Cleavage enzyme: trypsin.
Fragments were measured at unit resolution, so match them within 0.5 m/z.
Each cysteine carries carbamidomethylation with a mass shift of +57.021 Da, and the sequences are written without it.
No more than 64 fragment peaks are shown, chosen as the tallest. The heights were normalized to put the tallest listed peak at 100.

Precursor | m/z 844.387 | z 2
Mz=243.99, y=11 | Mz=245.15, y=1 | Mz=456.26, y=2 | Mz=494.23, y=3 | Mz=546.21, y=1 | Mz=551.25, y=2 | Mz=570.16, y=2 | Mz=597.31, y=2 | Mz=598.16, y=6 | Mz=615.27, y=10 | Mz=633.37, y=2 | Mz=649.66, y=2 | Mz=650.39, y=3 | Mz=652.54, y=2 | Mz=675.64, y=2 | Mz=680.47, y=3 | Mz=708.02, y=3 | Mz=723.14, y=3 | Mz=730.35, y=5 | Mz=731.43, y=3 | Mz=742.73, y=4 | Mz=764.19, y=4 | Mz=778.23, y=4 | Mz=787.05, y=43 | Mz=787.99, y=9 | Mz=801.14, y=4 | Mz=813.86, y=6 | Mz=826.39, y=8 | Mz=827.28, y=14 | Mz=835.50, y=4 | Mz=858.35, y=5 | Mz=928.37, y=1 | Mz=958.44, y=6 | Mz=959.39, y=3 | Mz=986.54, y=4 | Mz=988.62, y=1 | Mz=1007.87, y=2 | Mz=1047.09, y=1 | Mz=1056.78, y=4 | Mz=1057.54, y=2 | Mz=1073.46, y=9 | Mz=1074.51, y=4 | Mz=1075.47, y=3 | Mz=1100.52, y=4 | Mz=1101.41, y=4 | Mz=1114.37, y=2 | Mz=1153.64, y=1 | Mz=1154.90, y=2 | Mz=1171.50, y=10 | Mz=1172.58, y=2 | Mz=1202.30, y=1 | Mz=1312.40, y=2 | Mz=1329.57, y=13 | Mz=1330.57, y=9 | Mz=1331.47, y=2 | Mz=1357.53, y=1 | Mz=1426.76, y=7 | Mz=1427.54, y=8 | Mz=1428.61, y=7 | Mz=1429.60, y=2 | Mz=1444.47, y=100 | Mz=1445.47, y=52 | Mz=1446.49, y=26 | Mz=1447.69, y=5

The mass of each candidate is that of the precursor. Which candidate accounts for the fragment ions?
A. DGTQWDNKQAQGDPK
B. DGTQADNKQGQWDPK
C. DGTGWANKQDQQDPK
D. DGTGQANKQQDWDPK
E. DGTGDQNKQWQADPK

The answer is C. For the b and y ions, the match counts are 10 for A, 13 for B, 17 for C, 9 for D and 8 for E.

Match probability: 99%
Interpreted peaks: 243.99 y2, 570.16 b6-H2O, 597.31 y5-H2O, 598.16 y5-NH3, 615.27 y5, 708.02 y12^2, 730.35 y6, 731.43 y6 iso1, 787.05 y14^2, 835.50 parent-H2O^2, 858.35 y7, 958.44 b9, 959.39 b9 iso1, 986.54 y8, 1073.46 b10, 1074.51 b10 iso1, 1100.52 y9, 1171.50 y10, 1172.58 y10 iso1, 1329.57 b12, 1330.57 b12 iso1, 1427.54 b13-NH3, 1428.61 b13-NH3 iso1, 1444.47 b13, 1445.47 b13 iso1